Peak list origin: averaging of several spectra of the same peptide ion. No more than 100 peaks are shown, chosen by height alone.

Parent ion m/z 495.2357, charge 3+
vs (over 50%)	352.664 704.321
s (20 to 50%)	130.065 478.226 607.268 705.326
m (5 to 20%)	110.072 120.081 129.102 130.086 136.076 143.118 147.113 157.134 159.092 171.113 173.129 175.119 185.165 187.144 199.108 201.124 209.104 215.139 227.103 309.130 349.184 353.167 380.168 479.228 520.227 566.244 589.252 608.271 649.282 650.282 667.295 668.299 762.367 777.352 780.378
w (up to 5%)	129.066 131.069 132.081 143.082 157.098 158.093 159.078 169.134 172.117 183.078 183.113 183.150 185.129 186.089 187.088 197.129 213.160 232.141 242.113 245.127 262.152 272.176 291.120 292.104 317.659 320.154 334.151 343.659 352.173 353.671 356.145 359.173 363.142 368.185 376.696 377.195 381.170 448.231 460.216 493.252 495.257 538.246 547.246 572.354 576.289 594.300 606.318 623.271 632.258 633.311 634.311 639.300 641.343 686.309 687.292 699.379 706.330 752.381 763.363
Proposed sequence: GNHAWTLPEESSR, high, 99%
Mods: none | Molecular formula: C63H94N20O22 | Matched intensity: 70% | Cleavages seen: 10 of 12 | Order taken from the database: G1-H3
Peak annotations: {"110.072": "imm H", "158.093": "y1-NH3+", "159.092": "imm W", "175.119": "y1+", "187.144": "int(TL-CO)", "197.129": "int(TL-H2O)", "199.108": "int(PE-CO)", "209.104": "int(HA)", "215.139": "int(TL)", "227.103": "int(PE)", "245.127": "y2-NH3+", "262.152": "y2+", "291.120": "b3-H2O+", "292.104": "b3-NH3+", "309.130": "b3+", "334.151": "b6++", "343.659": "y6-H2O++", "349.184": "y3+", "352.173": "a4+", "352.664": "y6++", "353.167": "y6++ isotope", "353.671": "y6++ 2nd isotope", "356.145": "int(PEE)", "359.173": "int(AWT)", "363.142": "b4-NH3+", "380.168": "b4+", "381.170": "b4+ isotope", "460.216": "y4-H2O+", "478.226": "y4+", "479.228": "y4+ isotope", "538.246": "a5+", "566.244": "b5+", "589.252": "y5-H2O+", "607.268": "y5+", "608.271": "y5+ isotope", "639.300": "a6+", "649.282": "b6-H2O+", "650.282": "b6-H2O+ isotope", "667.295": "b6+", "668.299": "b6+ isotope", "686.309": "y6-H2O+", "687.292": "y6-NH3+", "704.321": "y6+", "705.326": "y6+ isotope", "706.330": "y6+ 2nd isotope", "752.381": "a7+", "762.367": "b7-H2O+", "763.363": "b7-H2O+ isotope", "780.378": "b7+"}

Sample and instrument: The sample derives from Escherichia coli. The peptide ions were fragmented by HCD.